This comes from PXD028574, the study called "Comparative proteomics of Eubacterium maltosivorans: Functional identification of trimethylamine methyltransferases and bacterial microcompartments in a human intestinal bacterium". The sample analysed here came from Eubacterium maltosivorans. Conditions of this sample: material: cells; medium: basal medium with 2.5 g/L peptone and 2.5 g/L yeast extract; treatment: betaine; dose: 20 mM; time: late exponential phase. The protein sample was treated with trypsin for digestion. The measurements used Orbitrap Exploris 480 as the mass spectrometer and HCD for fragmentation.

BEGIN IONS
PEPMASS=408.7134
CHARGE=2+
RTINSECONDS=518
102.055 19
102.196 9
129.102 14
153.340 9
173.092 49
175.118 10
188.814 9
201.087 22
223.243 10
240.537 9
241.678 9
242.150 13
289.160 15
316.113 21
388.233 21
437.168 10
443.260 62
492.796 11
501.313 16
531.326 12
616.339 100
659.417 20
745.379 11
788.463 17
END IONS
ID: AEDVNIR - 95%
Modifications: none; Formula: C33H57N11O13; Precursor mass error: -1.8 ppm; Cleavages seen: 4 of 6; Source protein: ACT domain-containing protein (CPZ25_017685, A0A4P9CBN9); Protein positions: 25-31; Observed mass: 815.412 Da; Order not shown by the fragments: V4-I6
Identified fragments:
102.055 → Imm-E
173.092 → a2
175.118 → y1
201.087 → b2
316.113 → b3
501.313 → y4
616.339 → y5
745.379 → y6